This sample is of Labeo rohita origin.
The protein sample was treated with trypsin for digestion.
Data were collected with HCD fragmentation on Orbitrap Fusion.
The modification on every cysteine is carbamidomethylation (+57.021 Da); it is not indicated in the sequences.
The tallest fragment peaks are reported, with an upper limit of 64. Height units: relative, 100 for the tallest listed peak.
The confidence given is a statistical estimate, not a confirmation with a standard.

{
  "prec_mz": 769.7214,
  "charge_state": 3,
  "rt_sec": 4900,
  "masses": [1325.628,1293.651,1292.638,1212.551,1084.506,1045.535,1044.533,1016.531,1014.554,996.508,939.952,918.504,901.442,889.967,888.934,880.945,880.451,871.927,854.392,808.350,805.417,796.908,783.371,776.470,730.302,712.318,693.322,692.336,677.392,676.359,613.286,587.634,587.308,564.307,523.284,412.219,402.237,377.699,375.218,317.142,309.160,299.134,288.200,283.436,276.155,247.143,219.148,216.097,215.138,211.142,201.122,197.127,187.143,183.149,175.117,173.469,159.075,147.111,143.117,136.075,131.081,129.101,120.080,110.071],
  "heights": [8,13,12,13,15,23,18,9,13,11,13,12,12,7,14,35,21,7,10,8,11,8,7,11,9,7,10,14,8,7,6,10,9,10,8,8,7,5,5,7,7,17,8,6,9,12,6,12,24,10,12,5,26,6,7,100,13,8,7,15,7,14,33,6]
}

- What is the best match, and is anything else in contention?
    TGGTLTGQGLEFMLNQHFVEK | firm, 99%

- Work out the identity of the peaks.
  imm(F) = 120.080 | b4-H2O = 299.134 | y15^2+ = 888.934 | y1-H2O = 129.101 | b2 = 159.075 | y10 iso1 = 1293.651 | b3 = 216.097 | y7 = 901.442 | y10 = 1292.638 | y8-H2O = 996.508 | y2 = 276.155 | y1 = 147.111 | b5-H2O = 412.219 | b4 = 317.142 | a2 = 131.081 | imm(H) = 110.071 | y3 = 375.218

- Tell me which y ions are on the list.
  y1, y2, y3, y7, y10 and y15.

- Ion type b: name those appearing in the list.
  b2, b3 and b4.